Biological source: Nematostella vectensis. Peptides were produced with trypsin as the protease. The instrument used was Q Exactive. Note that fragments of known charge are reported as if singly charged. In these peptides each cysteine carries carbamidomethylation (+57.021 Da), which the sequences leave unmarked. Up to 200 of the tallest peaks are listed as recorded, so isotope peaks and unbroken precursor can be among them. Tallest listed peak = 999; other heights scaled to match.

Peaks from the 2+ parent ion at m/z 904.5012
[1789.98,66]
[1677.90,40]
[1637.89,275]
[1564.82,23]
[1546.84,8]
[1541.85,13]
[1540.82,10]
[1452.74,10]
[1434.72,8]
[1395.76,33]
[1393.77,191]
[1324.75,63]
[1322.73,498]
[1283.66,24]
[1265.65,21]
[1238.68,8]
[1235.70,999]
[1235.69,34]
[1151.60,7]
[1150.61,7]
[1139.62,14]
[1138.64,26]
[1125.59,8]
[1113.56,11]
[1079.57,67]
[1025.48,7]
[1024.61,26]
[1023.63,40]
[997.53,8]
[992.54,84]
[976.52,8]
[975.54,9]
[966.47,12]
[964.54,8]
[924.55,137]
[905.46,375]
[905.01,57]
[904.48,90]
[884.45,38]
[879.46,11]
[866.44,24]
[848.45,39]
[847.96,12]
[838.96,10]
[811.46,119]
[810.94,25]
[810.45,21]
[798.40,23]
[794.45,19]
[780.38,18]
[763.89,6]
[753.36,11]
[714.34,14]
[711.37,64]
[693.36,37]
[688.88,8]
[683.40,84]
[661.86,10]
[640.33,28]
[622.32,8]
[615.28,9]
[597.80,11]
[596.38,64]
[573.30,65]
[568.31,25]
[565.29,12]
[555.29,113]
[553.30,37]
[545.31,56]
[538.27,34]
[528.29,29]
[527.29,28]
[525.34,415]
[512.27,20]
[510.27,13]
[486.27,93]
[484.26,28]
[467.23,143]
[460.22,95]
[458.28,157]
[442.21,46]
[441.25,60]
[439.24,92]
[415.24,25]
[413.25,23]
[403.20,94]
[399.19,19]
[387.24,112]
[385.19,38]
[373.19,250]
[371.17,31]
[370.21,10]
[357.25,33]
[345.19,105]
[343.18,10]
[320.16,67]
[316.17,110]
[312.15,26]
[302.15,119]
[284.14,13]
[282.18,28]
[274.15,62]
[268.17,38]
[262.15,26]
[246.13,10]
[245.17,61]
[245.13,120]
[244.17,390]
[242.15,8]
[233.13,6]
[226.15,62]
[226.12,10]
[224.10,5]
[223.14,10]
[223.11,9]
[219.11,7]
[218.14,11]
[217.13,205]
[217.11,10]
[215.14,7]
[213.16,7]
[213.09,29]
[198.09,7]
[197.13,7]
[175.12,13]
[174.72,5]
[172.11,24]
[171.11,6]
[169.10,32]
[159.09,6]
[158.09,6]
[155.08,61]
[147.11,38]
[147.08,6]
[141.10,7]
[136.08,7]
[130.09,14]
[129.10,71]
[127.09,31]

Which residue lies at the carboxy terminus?
Lysine, i.e. K.

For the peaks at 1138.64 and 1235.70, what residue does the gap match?
Taking the difference yields 97.06, in agreement with proline (P), residue mass 97.05.

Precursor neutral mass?
The neutral mass is 1806.988 Da, from (m/z − 1.00728) × 2.

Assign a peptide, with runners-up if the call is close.
1) IGPFASPDVIQSAPALPK (99%)

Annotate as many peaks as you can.
internal-GP-CO = 127.09, y1-H2O = 129.10, y1-NH3 = 130.09, internal-AP-CO = 141.10, y1 = 147.11, internal-GP = 155.08, internal-AP = 169.10, b2 = 171.11, internal-PD = 213.09, internal-VI = 213.16, internal-PF-CO = 217.13, internal-PF-CO iso1 = 218.14, internal-FA = 219.11, y2-H2O = 226.15, internal-IQ = 242.15, y2 = 244.17, internal-PF = 245.13, y2 iso1 = 245.17, internal-PF iso1 = 246.13, b3 = 268.17, internal-PAL = 282.18, internal-GPF = 302.15, internal-PDV = 312.15, internal-PFA = 316.17, y3 = 357.25, internal-GPFA = 373.19, a4 = 387.24, internal-SPDV = 399.19, internal-PFAS = 403.20, b4 = 415.24, a5 = 458.28, b5 = 486.27, y5 = 525.34, a6 = 545.31, internal-PDVIQ = 553.30, b6-H2O = 555.29, b6 = 573.30, y6 = 596.38, internal-PFASPD = 615.28, internal-PDVIQS = 640.33, y13++ = 661.86, y7 = 683.40, y14-NH3++ = 688.88, y8-NH3 = 794.45, y16-H2O++ = 810.45, y16-NH3++ = 810.94, y8 = 811.46, y17-H2O++ = 838.96, y17++ = 847.96, b9-H2O = 866.44, b9 = 884.45, y9 = 924.55, b10 = 997.53, y10 = 1023.63, b11 = 1125.59, y11 = 1138.64, y12 = 1235.70, b13-H2O = 1265.65, b13 = 1283.66, y13 = 1322.73, y14 = 1393.77, b15-NH3 = 1434.72, b16-H2O = 1546.84, b16 = 1564.82, y16 = 1637.89, y17-NH3 = 1677.90

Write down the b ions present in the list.
b2, b3, b4, b5, b6, b9, b10, b11, b13 and b16.

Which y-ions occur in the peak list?
y1, y2, y3, y5, y6, y7, y8, y9, y10, y11, y12, y13, y14, y16 and y17.

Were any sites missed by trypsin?
There are none.

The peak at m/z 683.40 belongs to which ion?
m/z: 683.40 | Ion: y7 | Description: the last 7 residues (SAPALPK), charge 1+